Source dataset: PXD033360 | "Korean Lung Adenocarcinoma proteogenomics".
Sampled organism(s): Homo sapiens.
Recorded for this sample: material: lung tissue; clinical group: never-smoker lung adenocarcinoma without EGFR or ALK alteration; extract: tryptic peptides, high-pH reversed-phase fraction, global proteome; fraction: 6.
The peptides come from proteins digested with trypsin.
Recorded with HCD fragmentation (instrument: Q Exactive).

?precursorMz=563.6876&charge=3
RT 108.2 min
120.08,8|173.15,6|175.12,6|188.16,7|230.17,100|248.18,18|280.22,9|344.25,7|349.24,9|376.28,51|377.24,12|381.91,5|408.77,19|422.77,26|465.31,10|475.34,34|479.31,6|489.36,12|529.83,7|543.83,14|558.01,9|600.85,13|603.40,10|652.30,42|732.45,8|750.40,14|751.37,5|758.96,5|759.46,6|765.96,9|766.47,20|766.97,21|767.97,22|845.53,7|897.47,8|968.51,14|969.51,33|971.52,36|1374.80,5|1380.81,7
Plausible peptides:
1. [+229.1629]-K[+229.1629]QEIENLK[+229.1629] - 65%
2. [+229.1629]-K[+229.1629]QELENLK[+229.1629] - 35%
Explained peaks under the best match: intact tag at 230.17 | y(1) at 376.28 | b(3)^2 at 422.77 | b(5)^2 at 543.83 | b(6)^2 at 600.85 | y(2) at 489.36 | y(3) at 603.40 | b(2)-H2O^2 at 349.24 | prec-NH3^3 at 558.01 | y(4) at 732.45 | y(5) at 845.53 | b(4)^2 at 479.31